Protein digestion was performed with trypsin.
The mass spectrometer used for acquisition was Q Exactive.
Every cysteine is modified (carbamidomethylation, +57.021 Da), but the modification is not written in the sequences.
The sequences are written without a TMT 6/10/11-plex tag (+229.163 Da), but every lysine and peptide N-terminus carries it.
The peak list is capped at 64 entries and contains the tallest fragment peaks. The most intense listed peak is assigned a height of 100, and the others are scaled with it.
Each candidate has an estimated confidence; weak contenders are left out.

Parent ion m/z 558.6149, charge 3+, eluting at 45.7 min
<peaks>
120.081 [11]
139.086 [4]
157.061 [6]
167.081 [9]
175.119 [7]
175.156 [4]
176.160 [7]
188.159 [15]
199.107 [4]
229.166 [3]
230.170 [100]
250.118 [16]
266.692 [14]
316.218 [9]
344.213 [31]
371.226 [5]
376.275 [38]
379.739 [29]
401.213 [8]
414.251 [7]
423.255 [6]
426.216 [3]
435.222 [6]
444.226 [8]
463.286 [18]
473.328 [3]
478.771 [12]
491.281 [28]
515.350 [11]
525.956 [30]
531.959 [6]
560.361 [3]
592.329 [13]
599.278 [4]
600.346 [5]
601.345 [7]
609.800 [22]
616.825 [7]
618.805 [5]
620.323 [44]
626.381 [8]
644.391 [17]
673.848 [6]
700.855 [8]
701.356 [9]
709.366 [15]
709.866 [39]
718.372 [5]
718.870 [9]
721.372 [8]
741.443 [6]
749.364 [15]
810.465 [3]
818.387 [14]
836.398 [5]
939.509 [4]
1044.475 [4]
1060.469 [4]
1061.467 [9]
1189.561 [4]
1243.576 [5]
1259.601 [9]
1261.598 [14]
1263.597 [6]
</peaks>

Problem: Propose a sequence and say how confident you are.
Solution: NFEES(+79.97)PERK
Estimated probability: 99%

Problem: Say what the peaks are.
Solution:
cleaved tag 230.170
b3 620.323
y1 376.275
b1 344.213
parent-98^3 525.956
y4^2 379.739
b2 491.281
a2 463.286
y3-17 644.391
b4 749.364
b5-98 818.387
y2^2 266.692
a3 592.329
y6-98^2 478.771
y2-17 515.350
imm. F 120.081
a1 316.218
a4 721.372
y8-98^2 616.825
y5-98^2 414.251
y4-17 741.443
y4-17^2 371.226
b7-98 1044.475